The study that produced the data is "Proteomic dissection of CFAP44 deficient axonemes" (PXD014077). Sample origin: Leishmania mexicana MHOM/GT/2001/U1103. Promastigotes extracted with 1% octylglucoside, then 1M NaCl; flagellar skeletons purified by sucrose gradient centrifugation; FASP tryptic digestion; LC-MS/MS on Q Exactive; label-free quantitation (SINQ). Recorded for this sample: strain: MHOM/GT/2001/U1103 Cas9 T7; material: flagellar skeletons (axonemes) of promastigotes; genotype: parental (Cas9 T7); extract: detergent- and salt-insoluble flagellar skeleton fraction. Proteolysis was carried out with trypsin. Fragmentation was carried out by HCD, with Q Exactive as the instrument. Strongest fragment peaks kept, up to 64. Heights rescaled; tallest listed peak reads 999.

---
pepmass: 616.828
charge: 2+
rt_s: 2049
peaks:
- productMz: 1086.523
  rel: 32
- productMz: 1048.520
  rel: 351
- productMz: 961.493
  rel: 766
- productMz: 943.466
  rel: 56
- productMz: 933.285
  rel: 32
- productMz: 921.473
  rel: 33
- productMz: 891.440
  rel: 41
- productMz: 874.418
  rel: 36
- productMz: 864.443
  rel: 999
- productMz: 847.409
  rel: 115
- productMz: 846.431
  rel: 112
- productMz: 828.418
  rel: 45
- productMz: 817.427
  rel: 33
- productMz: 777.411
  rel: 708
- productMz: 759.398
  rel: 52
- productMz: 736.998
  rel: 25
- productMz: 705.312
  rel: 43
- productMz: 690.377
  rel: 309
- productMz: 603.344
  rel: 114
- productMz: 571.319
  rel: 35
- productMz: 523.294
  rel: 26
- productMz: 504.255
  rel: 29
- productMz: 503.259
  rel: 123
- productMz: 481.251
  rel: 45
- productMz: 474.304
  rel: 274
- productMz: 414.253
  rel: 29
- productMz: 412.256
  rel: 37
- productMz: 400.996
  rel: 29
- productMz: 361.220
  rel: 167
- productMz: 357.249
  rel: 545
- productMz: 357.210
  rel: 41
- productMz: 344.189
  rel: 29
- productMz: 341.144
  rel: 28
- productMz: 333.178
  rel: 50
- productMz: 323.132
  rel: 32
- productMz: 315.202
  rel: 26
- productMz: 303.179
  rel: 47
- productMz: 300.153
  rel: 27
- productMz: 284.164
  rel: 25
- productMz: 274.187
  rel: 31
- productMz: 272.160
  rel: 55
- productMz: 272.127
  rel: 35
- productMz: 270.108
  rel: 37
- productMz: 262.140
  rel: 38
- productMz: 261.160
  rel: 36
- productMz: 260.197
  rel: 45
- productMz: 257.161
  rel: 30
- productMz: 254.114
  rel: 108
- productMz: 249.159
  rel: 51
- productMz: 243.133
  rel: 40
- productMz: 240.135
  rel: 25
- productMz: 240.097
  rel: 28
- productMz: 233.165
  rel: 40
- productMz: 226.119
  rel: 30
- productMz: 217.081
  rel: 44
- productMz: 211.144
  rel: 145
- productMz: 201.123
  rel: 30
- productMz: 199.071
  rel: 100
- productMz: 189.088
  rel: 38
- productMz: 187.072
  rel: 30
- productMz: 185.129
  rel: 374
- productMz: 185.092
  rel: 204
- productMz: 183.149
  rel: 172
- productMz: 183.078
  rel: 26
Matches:
- ALSPSSSELSVR - 99%
Mods: none | Monoisotopic mass: 1231.6408 Da | Bonds covered: 9 of 11 | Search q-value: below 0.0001 | Precursor neutral mass: 1231.641 Da | Residues the ladder does not order: A1-L2, V11-R12
Fragment annotation: int SP at 185.09, b(2) at 185.13, int SE-CO at 189.09, int SE-H2O at 199.07, int LS at 201.12, int SE at 217.08, int EL at 243.13, y(2)-NH3 at 257.16, b(3) at 272.16, y(2) at 274.19, y(3)-NH3 at 344.19, y(3) at 361.22, y(4) at 474.30, y(9)(2+) at 481.25, y(5) at 603.34, y(6) at 690.38, y(7)-H2O at 759.40, y(7) at 777.41, y(8)-H2O at 846.43, y(8)-NH3 at 847.41, y(8) at 864.44, y(9) at 961.49, y(10) at 1048.52